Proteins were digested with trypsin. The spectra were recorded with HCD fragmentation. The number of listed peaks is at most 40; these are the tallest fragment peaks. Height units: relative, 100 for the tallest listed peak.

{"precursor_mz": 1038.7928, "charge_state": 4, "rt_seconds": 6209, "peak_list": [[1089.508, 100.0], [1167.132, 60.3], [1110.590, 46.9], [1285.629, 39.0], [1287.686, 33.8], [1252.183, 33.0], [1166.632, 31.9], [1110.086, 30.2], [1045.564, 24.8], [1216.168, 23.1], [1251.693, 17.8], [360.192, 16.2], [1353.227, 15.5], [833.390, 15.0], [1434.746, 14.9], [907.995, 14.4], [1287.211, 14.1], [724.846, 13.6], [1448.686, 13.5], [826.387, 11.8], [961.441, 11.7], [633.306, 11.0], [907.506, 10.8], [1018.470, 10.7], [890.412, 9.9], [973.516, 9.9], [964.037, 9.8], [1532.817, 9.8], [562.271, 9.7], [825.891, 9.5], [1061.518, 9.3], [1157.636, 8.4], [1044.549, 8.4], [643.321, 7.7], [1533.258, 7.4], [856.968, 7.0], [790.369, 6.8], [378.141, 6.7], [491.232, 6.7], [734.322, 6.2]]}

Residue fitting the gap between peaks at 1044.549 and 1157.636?
Difference 113.087, in line with leucine or isoleucine (L/I) (residue mass 113.084).

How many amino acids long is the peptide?
39 residues long.

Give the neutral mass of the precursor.
4151.142 Da [(m/z − 1.00728) × 4].

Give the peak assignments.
{"973.516": "y9", "1044.549": "y10", "1157.636": "y11", "856.968": "y16++", "964.037": "y18++", "1045.564": "y19++", "1110.086": "y20++", "1166.632": "y21++", "1216.168": "y22++", "1251.693": "y23++", "1287.211": "y24++", "378.141": "b3", "734.322": "b6", "833.390": "b7", "890.412": "b8", "961.441": "b9", "1018.470": "b10", "1089.508": "b11", "1285.629": "b13", "643.321": "b13++", "1448.686": "b14", "724.846": "b14++", "790.369": "b15++", "825.891": "b16++", "1061.518": "a11", "360.192": "PVY internal", "491.232": "PVYM internal", "562.271": "PVYMA internal", "633.306": "PVYMAA internal", "826.387": "b16++ M+1", "1110.590": "y20++ M+1", "1167.132": "y21++ M+1"}

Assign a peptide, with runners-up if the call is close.
#1 [+43.0058]-GNYAERVGAGAPVYMAAVLEYLTAEILELAGNAARDNKK - 90%